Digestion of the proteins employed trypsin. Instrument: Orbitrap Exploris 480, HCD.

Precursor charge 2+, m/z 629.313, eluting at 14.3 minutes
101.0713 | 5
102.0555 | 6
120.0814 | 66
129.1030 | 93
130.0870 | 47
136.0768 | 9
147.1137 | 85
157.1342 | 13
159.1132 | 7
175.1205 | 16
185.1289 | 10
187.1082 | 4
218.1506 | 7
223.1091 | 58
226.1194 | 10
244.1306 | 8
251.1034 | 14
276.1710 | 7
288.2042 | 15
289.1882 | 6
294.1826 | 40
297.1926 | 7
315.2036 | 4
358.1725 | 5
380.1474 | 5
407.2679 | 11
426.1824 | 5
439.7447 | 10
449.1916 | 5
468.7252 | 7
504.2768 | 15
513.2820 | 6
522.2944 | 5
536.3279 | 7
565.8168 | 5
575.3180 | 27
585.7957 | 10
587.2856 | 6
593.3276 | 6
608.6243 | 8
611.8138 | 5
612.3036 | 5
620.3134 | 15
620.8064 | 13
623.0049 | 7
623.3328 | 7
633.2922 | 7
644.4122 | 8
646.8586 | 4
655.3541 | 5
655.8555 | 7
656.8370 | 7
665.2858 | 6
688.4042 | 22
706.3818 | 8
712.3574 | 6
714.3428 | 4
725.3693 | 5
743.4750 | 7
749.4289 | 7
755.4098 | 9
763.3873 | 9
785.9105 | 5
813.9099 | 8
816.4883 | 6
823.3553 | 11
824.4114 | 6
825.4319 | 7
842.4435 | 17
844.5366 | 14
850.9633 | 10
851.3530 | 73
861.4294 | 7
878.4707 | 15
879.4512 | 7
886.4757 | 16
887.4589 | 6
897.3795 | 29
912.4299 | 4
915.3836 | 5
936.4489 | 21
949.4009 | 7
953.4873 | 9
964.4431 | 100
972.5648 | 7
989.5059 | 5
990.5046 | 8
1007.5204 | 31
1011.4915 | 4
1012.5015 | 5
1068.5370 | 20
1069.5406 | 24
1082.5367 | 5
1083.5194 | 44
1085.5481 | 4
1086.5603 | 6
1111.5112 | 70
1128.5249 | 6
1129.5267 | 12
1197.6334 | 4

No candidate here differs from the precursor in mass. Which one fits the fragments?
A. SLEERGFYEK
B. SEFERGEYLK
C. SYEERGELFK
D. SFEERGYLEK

The answer is C. Matched b and y ions stand at 3 for A, 3 for B, 16 for C and 3 for D.

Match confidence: 99%
Peaks accounted for: 102.0555 immonium E | 120.0814 immonium F | 129.1030 y1-H2O | 130.0870 y1-NH3 | 136.0768 immonium Y | 147.1137 y1 | 223.1091 a2 | 251.1034 b2 | 276.1710 y2-H2O | 294.1826 y2 | 380.1474 b3 | 407.2679 y3 | 426.1824 b7(2+) | 439.7447 y7(2+) | 575.3180 y5-H2O | 585.7957 y9(2+) | 593.3276 y5 | 620.3134 precursor-H2O(2+) | 665.2858 b5 | 749.4289 y6 | 851.3530 b7 | 878.4707 y7 | 936.4489 a8 | 964.4431 b8 | 989.5059 y8-H2O | 990.5046 y8-NH3 | 1007.5204 y8 | 1083.5194 a9 | 1111.5112 b9
Likely interfering peptide: LAEVRGESPEKIASQAAK [z=3] - 185.1289 b2 | 218.1506 y2 | 289.1882 y3 | 504.2768 y5 | 688.4042 y7 | 755.4098 b7 | 842.4435 b8 | 1068.5370 b10